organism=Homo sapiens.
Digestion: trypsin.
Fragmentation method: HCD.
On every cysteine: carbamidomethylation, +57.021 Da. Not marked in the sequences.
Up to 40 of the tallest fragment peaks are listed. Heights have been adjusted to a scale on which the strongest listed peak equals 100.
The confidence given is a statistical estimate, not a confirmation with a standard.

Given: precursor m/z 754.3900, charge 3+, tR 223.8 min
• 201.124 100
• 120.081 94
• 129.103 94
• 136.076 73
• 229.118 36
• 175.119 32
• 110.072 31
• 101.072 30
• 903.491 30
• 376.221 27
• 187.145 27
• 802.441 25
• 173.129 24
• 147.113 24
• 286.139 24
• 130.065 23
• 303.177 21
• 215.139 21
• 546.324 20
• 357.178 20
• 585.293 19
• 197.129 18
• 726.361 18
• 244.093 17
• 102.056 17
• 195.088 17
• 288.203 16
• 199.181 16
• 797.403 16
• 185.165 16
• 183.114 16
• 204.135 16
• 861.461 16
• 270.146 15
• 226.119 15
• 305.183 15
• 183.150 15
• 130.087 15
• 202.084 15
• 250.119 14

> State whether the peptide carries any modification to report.
The answer is yes: oxidation on M10.

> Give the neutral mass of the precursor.
First m/z − 1.00728, then × 3: 2260.148 Da.

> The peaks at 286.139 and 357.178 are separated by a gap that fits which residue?
The gap amounts to 71.039; the matching residue is alanine (A) at residue mass 71.037.

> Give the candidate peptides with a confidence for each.
DLGADIILDM(ox)ATLTGAQGIATGK, 0.90

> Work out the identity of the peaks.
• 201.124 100 a2
• 120.081 94 unassigned
• 129.103 94 y1-H2O
• 136.076 73 unassigned
• 229.118 36 b2
• 175.119 32 unassigned
• 110.072 31 unassigned
• 101.072 30 Imm-Q
• 903.491 30 y10
• 376.221 27 y4
• 187.145 27 unassigned
• 802.441 25 y9
• 173.129 24 unassigned
• 147.113 24 y1
• 286.139 24 b3
• 130.065 23 unassigned
• 303.177 21 unassigned
• 215.139 21 unassigned
• 546.324 20 y6
• 357.178 20 b4
• 585.293 19 b6
• 197.129 18 unassigned
• 726.361 18 unassigned
• 244.093 17 internal GAD
• 102.056 17 unassigned
• 195.088 17 unassigned
• 288.203 16 unassigned
• 199.181 16 unassigned
• 797.403 16 unassigned
• 185.165 16 unassigned
• 183.114 16 unassigned
• 204.135 16 y2
• 861.461 16 unassigned
• 270.146 15 unassigned
• 226.119 15 unassigned
• 305.183 15 y3
• 183.150 15 unassigned
• 130.087 15 y1-NH3
• 202.084 15 unassigned
• 250.119 14 unassigned

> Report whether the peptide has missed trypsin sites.
No.

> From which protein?
Probable aminopeptidase NPEPL1 (NPEPL1, Q8NDH3), residues 359 to 381.

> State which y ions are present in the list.
y1, y2, y3, y4, y6, y9 and y10.